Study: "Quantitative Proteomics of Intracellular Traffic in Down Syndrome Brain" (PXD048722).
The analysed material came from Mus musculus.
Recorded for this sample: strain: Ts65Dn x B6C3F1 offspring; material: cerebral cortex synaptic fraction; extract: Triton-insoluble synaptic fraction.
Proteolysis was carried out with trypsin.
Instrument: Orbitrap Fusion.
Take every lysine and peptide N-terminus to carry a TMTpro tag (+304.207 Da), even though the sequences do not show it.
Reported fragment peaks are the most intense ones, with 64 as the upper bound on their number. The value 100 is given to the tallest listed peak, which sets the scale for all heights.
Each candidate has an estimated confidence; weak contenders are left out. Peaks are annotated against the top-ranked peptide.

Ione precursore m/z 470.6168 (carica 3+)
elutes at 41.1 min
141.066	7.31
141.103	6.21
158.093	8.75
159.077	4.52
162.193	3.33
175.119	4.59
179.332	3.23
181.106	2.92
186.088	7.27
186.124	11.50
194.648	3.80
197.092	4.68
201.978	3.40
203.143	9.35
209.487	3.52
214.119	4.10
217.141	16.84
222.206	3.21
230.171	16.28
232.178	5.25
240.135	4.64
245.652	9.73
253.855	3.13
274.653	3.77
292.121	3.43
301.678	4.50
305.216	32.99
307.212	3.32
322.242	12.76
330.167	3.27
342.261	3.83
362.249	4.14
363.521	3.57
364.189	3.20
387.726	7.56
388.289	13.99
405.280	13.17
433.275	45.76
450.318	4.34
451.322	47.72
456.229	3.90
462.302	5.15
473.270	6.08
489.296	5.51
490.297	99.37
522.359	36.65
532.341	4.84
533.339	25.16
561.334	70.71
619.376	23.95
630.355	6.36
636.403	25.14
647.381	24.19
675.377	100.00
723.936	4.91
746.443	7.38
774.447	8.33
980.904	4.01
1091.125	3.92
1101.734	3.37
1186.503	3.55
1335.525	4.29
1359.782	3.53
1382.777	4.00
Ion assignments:
- b4+, 675.377
- b2+, 490.297
- b3+, 561.334
- y1+, 451.322
- b1+, 433.275
- y2+, 522.359
- whole tag, 305.216
- a3+, 533.339
- y3+, 636.403
- a4+, 647.381
- y3-NH3+, 619.376
- a1+, 405.280
- NV-CO internal, 186.124
- AN-CO internal, 158.093
- b5+, 774.447
- AN internal, 186.088
- b2-NH3+, 473.270
- y7++, 489.296
- a2+, 462.302
- NV internal, 214.119
Assignment: QGANVNAK (99%)
Modified residues: only the fixed ones | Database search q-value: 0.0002 | Taxon: Mus musculus | Measured neutral mass: 1408.829 Da | Residues whose order the peaks leave open: none